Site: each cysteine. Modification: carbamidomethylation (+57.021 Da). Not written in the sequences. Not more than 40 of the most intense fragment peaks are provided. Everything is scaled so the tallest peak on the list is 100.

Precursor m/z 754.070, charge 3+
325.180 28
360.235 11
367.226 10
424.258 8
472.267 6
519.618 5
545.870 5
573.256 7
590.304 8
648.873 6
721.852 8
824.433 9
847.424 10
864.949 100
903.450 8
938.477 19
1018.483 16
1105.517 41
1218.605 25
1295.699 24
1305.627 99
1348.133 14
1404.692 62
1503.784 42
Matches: {"AISLFPQVVSLSDAIEDDGKR": "99%"}
Chemical formula: C99H162N26O34; Theoretical neutral mass: 2259.1747 Da; Bonds covered: 10 of 20; Observed mass: 2259.188 Da
Peaks accounted for: y3 = 360.235, y8 = 903.450, y9 = 1018.483, y10 = 1105.517, y11 = 1218.605, y12 = 1305.627, y13 = 1404.692, y14 = 1503.784, y16(2+) = 864.949, y17(2+) = 938.477, y5-17 = 573.256, internal-PQVV = 424.258

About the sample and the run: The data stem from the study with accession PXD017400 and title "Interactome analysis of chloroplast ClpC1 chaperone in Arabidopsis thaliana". organism=Arabidopsis thaliana. Sample conditions: material: rosette leaf, StrepTactin affinity eluate. Digestion enzyme: trypsin. MS instrument: Q Exactive.